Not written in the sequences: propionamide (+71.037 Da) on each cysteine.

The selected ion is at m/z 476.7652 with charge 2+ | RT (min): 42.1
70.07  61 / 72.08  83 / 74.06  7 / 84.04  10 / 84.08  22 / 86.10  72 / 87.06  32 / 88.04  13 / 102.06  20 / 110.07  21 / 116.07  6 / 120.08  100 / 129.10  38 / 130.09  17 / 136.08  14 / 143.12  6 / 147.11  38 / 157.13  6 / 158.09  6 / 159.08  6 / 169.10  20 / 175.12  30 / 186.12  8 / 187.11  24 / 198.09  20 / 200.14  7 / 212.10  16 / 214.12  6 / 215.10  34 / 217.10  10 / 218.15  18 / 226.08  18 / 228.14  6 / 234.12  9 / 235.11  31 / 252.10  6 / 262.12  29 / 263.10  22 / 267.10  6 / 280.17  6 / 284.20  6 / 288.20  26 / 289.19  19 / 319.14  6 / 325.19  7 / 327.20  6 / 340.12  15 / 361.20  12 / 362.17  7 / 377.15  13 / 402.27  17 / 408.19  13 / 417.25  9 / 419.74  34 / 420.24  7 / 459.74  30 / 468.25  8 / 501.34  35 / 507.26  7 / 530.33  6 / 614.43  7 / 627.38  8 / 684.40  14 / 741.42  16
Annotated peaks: y1 +R = 175.12, y2 +I = 288.20, y3 +E = 417.25, y4 +L = 530.33, y5 +P = 627.38, y6 +G = 684.40, y7 +G = 741.42, y8++ +P = 419.74, b2 +NP = 212.10, y1-NH3 = 158.09, b3-NH3 = 252.10, a1 = 87.06, precursor-NH3++ = 468.25, GGPL internal = 325.19, immonium P = 70.07, immonium E-H2O = 84.04, immonium L/I = 86.10, immonium E = 102.06
Putative peptide: NPGGPLEIR
Probability: 99%
PTMs: none
Monoisotopic mass: 951.5138 Da
Intensity explained: 31%
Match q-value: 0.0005
Protein's organism: Bos taurus
Precursor neutral mass: 951.516 Da
Order not fixed by the main ion series: none

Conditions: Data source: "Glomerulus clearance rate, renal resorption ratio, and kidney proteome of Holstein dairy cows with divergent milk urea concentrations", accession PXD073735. The sample analysed here came from Bos taurus. Conditions of this sample: strain: German Holstein; material: kidney cortex and medulla; medium: total mixed ration, 15% crude protein. Proteins were subjected to digestion with trypsin. Analysis was carried out on Q Exactive HF.